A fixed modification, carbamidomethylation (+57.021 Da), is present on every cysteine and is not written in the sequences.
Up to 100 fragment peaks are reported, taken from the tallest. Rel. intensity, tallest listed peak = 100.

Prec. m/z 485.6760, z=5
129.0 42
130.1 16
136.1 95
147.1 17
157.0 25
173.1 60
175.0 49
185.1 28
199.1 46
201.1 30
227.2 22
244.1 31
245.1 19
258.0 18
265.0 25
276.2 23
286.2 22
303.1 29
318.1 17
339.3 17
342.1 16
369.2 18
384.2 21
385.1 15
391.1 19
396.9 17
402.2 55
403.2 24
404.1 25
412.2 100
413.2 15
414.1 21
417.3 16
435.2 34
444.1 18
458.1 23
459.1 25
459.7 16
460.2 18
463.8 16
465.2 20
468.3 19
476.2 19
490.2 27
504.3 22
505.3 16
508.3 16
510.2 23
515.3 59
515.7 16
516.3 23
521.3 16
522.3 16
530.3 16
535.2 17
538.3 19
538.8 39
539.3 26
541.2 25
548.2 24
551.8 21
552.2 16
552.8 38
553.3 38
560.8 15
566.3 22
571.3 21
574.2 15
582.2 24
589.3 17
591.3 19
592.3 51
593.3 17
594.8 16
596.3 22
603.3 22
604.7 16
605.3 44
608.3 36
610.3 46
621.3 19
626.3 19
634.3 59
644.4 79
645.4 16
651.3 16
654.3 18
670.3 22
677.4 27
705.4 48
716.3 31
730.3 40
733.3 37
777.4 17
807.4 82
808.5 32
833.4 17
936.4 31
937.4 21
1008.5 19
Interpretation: IIDKEIGLHTLSPAEYEIVKR (secure)
PTMs: none
Theoretical neutral mass: 2423.3424 Da
Precursor mass error: +0.5 ppm
Intensity explained: 30%
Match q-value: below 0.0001
From protein: Precorrin-8X methylmutase (Tery_3745, Q10Y76)
Protein's organism: Trichodesmium erythraeum
Order not fixed by the main ion series: K4-H9, S12-A14
Annotated peaks:
  175.0 y(1)
  303.1 y(2)
  402.2 y(3)
  515.3 y(4)
  644.4 y(5)
  807.4 y(6)
  936.4 y(7)
  596.3 y(10)++
  227.2 b(2)
  342.1 b(3)
  510.2 b(9)++
  560.8 b(10)++
  157.0 y(1)-H2O
  384.2 y(3)-H2O
  626.3 y(5)-H2O
  582.2 b(5)-NH3
  199.1 a(2)
  552.8 y(14)+++ or y(9)++
  136.1 immonium Y
  645.4 y(5) isotope
  808.5 y(6) isotope
  937.4 y(7) isotope

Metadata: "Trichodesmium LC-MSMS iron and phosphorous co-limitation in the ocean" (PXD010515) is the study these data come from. The sample material stems from Trichodesmium erythraeum IMS101. Sample conditions: strain: IMS101. The peptides result from digestion with trypsin. The instrument in this experiment was Orbitrap Fusion. The fragment scans are low resolution (about ±0.5 m/z).